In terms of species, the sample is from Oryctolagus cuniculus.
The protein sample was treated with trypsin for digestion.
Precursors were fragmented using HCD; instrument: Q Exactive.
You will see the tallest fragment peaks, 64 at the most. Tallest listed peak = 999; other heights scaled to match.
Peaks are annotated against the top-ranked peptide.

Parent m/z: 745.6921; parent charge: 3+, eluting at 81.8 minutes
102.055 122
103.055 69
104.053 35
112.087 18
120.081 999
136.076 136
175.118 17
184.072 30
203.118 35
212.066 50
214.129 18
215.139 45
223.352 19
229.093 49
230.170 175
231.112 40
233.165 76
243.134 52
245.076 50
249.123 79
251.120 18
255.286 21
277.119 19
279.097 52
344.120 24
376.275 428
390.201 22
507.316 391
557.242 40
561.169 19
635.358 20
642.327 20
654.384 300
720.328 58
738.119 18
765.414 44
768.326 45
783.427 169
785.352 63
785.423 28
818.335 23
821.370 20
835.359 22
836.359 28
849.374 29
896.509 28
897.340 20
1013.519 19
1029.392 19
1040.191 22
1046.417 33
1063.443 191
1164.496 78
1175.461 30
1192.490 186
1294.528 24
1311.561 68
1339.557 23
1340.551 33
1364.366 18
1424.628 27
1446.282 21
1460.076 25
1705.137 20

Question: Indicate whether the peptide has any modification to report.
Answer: Yes: a TMT 6/10/11-plex tag on K16.

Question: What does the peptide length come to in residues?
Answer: 16 amino acid residues.

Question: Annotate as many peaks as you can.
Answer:
376.28 y1
507.32 y2
654.38 y3
783.43 y4
896.51 y5
229.09 b2
344.12 b3
557.24 b5
785.35 b7
1063.44 b9
1192.49 b10
1339.56 b11
765.41 y4-H2O
212.07 b2-NH3
768.33 b7-NH3
1046.42 b9-NH3
1175.46 b10-NH3
1164.50 a10
1311.56 a11
214.13 int GR
215.14 int LE-CO
243.13 int LE
245.08 int DE
249.12 int EF-CO
277.12 int EF
279.10 int DY
390.20 int EFL
102.06 imm. E
104.05 imm. M
112.09 imm. R-NH3
120.08 imm. F
136.08 imm. Y
230.17 whole tag
1340.55 b11 M+1

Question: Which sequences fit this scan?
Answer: NNDGRIDYDEFLEFMK(+229.16)
Est. probability: 99%

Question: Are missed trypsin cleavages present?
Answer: 1, located after R5.

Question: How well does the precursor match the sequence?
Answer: Referenced to the computed m/z of 745.6912, the error is +1.3 ppm.

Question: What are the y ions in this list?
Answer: y1, y2, y3, y4 and y5.

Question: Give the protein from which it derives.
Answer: Troponin C, slow skeletal and cardiac muscles (TNNC1, P02591), residues 143 to 158.